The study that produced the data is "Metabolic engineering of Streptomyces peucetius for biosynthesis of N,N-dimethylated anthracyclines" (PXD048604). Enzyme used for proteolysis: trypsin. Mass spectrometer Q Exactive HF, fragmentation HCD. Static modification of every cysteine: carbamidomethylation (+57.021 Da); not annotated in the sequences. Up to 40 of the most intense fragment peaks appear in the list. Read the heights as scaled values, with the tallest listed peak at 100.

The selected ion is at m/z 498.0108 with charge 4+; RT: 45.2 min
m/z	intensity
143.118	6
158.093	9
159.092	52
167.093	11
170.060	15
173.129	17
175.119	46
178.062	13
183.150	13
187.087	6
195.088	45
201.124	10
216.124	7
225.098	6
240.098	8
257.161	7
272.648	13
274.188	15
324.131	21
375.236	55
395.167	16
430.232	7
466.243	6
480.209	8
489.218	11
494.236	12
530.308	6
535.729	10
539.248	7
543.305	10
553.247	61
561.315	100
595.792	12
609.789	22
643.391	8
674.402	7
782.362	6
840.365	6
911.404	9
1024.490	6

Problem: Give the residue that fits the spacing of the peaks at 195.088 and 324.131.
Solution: The gap is 129.043, which matches glutamate (E), residue mass 129.043.

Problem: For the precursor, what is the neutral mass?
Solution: (m/z − 1.00728) × 4 = 1988.014 Da.

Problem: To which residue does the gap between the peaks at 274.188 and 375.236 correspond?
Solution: Difference 101.048, in line with threonine (T) (residue mass 101.048).

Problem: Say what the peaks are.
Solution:
  175.119 y1
  274.188 y2
  375.236 y3
  561.315 y4
  674.402 y5
  195.088 b2
  324.131 b3
  395.167 b4
  494.236 b5
  840.365 b8
  489.218 b9^2+
  553.247 b10^2+
  609.789 b11^2+
  158.093 y1-NH3
  257.161 y2-NH3
  543.305 y4-H2O
  272.648 y4-NH3^2+
  480.209 b9-H2O^2+
  167.093 a2
  466.243 a5
  173.129 internal TV-CO
  201.124 internal TV
  225.098 internal SH
  159.092 imm(W)

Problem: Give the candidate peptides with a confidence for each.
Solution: GHEAVCVSHQLPIWTVR
Reliability: 0.99

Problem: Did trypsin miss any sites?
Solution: No, none.

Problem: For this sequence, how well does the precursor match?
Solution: The theoretical m/z is 498.0085, which gives an error of +4.5 ppm.

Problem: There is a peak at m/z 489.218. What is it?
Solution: Ion: b9^2+. m/z: 489.218. Corresponds to the first 9 residues (GHEAVCVSH), charge 2+.

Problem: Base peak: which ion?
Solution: That peak, m/z 561.315, is y4: the last 4 residues (WTVR), charge 1+.